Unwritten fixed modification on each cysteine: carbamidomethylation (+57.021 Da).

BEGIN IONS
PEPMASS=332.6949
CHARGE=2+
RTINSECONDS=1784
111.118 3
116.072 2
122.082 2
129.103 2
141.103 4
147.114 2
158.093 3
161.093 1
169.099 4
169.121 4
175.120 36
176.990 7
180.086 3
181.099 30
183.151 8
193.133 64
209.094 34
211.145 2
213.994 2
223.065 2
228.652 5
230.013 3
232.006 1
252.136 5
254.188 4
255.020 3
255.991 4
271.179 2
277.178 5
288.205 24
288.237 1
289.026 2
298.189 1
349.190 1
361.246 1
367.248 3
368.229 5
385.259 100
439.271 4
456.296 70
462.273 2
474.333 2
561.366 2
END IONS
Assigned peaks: 175.120 (y1 +R), 288.205 (y2 +I), 385.259 (y3 +P), 456.296 (y4 +A), 228.652 (y4 2+), 277.178 (y5 2+ +P), 209.094 (b2 +[-17.0265]-QP), 158.093 (y1-NH3), 271.179 (y2-NH3), 367.248 (y3-H2O), 368.229 (y3-NH3), 439.271 (y4-NH3), 181.099 (a2), 252.136 (a3), 141.103 (int PA-CO), 169.099 (int PA), 183.151 (int PI-CO), 211.145 (int PI)
Suggested sequence: [-17.0265]-QPAPIR, probability 98%
Molecular formula: C30H49N9O8
Calculated mass: 663.3704 Da
Precursor error: +7.3 ppm
Share of listed intensity explained: 74%
Cleavages seen: 5 of 5
Precursor neutral mass: 663.375 Da
Order not fixed by the main ion series: none

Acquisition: This sample is of Homo sapiens origin. Proteolytic enzyme: trypsin. Fragmentation by HCD.